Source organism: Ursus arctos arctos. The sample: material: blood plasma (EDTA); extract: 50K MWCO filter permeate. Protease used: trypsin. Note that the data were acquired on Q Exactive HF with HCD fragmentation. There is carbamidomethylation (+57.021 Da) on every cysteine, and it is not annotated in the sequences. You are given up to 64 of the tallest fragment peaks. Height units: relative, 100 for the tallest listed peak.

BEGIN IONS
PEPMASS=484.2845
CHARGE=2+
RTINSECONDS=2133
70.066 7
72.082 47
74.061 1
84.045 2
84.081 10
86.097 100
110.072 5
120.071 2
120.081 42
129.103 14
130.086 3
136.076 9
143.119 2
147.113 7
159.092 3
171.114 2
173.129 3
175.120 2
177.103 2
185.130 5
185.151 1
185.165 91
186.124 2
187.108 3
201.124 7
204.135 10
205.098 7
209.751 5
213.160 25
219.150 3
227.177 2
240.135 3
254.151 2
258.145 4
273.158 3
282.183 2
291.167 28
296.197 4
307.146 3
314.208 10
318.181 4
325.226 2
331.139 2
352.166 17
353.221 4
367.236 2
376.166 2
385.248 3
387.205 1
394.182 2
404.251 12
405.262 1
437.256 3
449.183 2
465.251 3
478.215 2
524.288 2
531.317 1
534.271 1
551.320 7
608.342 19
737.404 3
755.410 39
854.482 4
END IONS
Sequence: LVFGFLSGK
ID confidence: firm, 99%
Calculated mass: 966.5539 Da
Error: +0.6 ppm
Explained intensity: 84%
Peak annotations: V immonium (72.082) | K-17 immonium (84.081) | L/I immonium (86.097) | F immonium (120.081) | y1-18 (129.103) | y1-17 (130.086) | y1 (147.113) | LS-28 internal (173.129) | FG-28 internal (177.103) | a2 (185.165) | y2-18 (186.124) | y2-17 (187.108) | LS internal (201.124) | y2 (204.135) | FG internal (205.098) | b2 (213.160) | LSG-18 internal (240.135) | LSG internal (258.145) | y3-18 (273.158) | y3 (291.167) | GFL internal (318.181) | FGF internal (352.166) | y4 (404.251) | FGFL internal (465.251) | y5 (551.320) | y6 (608.342) | y7-18 (737.404) | y7 (755.410) | y8 (854.482)